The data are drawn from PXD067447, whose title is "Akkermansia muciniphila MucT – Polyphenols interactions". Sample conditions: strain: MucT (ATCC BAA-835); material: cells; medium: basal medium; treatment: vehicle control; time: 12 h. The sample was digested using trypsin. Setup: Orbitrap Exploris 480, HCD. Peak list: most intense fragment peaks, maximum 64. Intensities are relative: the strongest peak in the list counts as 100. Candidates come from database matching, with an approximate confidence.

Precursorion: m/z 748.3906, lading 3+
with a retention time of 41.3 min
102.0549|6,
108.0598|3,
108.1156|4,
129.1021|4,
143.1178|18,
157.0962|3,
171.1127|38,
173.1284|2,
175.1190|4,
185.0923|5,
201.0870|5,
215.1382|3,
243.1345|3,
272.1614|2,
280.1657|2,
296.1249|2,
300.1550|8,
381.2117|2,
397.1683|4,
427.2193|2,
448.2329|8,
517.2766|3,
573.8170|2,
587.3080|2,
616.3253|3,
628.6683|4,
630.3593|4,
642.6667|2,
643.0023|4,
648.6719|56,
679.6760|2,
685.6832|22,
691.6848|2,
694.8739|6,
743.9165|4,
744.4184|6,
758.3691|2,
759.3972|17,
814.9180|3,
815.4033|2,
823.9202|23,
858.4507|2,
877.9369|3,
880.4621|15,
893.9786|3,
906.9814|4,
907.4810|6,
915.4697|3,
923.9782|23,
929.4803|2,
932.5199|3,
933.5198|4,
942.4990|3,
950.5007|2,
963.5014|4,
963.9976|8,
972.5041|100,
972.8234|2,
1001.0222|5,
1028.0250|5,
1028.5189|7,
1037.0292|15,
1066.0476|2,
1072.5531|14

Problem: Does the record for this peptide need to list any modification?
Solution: None.

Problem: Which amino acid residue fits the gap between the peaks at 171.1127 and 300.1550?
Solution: A gap of 129.0423 fits glutamate (E), residue mass 129.0426.

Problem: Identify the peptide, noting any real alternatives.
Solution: VAEPSLEEELLKWRDAAMR
Confidence: 0.99
Runners-up: none close

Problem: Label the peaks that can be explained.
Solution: immonium E = 102.0549 | a2 = 143.1178 | int. PS-CO = 157.0962 | b2 = 171.1127 | y1 = 175.1190 | int. PS = 185.0923 | int. AE = 201.0870 | int. LE-CO = 215.1382 | int. LE = 243.1345 | a3 = 272.1614 | b3 = 300.1550 | int. EPSL = 427.2193 | y4 = 448.2329 | y8²⁺ = 517.2766 | y9²⁺ = 573.8170 | y10²⁺ = 630.3593 | y16³⁺ = 648.6719 | y17³⁺ = 691.6848 | y11²⁺ = 694.8739 | y12²⁺ = 759.3972 | y13-H2O²⁺ = 814.9180 | y13-NH3²⁺ = 815.4033 | y13²⁺ = 823.9202 | y14²⁺ = 880.4621 | y15-NH3²⁺ = 915.4697 | y15²⁺ = 923.9782 | y16-H2O²⁺ = 963.5014 | y16-NH3²⁺ = 963.9976 | y16²⁺ = 972.5041 | y17-H2O²⁺ = 1028.0250 | y17-NH3²⁺ = 1028.5189 | y17²⁺ = 1037.0292 | y18²⁺ = 1072.5531